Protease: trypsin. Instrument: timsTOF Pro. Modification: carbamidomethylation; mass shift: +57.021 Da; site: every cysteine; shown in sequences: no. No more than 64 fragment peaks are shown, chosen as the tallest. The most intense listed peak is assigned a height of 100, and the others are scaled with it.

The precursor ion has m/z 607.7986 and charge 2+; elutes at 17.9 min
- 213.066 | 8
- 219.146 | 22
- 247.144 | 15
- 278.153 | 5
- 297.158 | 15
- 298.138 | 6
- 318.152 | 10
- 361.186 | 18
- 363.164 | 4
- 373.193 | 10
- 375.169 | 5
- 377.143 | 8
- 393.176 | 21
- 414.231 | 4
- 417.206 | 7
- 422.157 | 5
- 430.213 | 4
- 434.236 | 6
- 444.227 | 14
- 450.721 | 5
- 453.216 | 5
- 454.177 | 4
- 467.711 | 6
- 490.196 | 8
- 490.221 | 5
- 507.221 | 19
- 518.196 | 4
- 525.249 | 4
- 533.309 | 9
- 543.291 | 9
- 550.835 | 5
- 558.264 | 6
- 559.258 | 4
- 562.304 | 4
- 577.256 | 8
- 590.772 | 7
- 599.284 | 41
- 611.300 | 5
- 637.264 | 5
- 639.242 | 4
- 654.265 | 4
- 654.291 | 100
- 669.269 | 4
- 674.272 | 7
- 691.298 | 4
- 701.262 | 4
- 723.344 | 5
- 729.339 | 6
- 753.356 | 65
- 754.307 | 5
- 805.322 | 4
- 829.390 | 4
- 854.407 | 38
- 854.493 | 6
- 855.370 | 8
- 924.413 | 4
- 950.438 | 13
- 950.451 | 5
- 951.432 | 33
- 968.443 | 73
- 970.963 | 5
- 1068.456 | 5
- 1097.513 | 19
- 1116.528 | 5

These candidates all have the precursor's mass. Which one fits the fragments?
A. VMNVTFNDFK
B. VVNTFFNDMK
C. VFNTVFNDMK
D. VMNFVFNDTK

C, which is VFNTVFNDMK. For the b and y ions, the match counts are 2 for A, 6 for B, 10 for C and 1 for D.

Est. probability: 0.99
Fragment matches: a(2)+ at 219.146, b(2)+ at 247.144, y(2)+ at 278.153, b(3)+ at 361.186, int(FNT) at 363.164, y(3)-H2O+ at 375.169, int(FND) at 377.143, y(3)+ at 393.176, b(4)-H2O+ at 444.227, y(4)-NH3+ at 490.196, y(4)+ at 507.221, b(5)-H2O+ at 543.291, y(9)++ at 558.264, precursor-NH3++ at 599.284, y(5)-NH3+ at 637.264, y(5)+ at 654.291, y(6)+ at 753.356, y(7)+ at 854.407, y(8)-H2O+ at 950.438, y(8)+ at 968.443, y(9)-H2O+ at 1097.513